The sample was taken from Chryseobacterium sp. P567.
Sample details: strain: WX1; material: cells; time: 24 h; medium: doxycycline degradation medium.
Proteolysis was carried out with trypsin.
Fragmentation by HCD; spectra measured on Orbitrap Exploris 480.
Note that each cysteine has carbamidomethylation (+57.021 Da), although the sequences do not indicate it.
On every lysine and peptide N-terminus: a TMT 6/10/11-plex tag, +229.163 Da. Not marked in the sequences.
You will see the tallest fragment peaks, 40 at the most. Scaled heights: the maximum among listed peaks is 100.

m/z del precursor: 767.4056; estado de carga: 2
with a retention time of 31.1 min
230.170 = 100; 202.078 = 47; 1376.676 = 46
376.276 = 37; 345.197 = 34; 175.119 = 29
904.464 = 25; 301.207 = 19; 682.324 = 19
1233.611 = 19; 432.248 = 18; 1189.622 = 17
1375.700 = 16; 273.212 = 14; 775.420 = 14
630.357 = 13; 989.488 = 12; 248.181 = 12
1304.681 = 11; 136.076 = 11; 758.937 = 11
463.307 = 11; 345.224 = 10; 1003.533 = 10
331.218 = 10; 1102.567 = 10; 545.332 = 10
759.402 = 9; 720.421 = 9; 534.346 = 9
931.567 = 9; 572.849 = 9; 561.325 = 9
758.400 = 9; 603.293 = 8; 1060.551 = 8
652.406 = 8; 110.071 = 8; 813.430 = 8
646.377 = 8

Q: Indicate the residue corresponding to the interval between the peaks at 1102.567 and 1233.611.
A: Taking the difference yields 131.044, in agreement with methionine (M), residue mass 131.040.

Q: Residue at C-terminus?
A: Arginine, symbol R.

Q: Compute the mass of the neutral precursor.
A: M = (m/z − 1.00728) × 2 = 1532.797 Da.

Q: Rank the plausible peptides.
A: AMLTEEVGEVAR
Conf.: 90%

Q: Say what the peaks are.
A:
ion	m/z
y1	175.119
whole tag	230.170
a1	273.212
b1	301.207
y3	345.224
b2	432.248
b3	545.332
y6	630.357
b4	646.377
parent-H2O^2	758.400
y7	759.402
b5	775.420
b6	904.464
y9	989.488
b7	1003.533
b8	1060.551
y10	1102.567
y11	1233.611

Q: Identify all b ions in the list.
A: b1, b2, b3, b4, b5, b6, b7 and b8.

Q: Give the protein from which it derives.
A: Pyrophosphatase (EG352_13075, A0A1Z3W5E4, Chryseobacterium indologenes), residues 29 to 40; it is shared, with other genes numbering 3.